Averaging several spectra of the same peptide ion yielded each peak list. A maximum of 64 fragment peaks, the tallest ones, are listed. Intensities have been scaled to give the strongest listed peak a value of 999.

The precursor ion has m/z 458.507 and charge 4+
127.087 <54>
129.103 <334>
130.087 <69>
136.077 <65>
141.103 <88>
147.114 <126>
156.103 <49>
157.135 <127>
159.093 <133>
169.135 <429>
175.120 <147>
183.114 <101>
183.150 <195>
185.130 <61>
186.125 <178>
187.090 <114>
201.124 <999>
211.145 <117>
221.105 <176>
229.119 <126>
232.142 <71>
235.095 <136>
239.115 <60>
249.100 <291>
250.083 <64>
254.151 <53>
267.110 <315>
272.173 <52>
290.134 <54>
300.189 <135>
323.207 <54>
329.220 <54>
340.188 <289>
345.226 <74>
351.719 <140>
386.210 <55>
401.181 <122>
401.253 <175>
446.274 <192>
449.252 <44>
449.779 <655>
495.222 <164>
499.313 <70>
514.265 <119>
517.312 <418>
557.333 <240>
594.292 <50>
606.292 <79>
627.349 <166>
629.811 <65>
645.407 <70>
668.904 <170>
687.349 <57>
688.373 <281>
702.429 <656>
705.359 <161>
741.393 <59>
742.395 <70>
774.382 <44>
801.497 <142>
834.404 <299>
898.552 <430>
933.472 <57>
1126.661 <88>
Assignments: a2 201.124 | y7 702.429 | y9^2 449.779 | y9 898.552 | y5 517.312 | internal EH 267.110 | b7 834.404 | internal EH-H2O 249.100 | internal PIE 340.188 | internal PI-CO 183.150 | y4 446.274 | internal GK 186.125 | y8^2 401.253 | y13^2 668.904 | b4 495.222 | b6 705.359 | y1 175.120 | y8 801.497 | y7^2 351.719 | y9^3 300.189 | b2 229.119 | internal PI 211.145 | y11 1126.661 | y3 345.226 | y2 232.142 | y6 645.407 | y10^2 499.313 | internal EH-CO 239.115 | b6-H2O 687.349 | b8 933.472 | y6^2 323.207 | internal PVG 254.151
Candidate: DLEHPIEVPVGKATLGR - secure, 99%
Mods: none | Molecular formula: C81H135N23O25 | Calculated mass: 1829.9999 Da | Organism: Escherichia coli | Residues the ladder does not order: D1-L2, E3-H4, P5-I6

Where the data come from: This sample is of Escherichia coli origin. Fragmentation | HCD.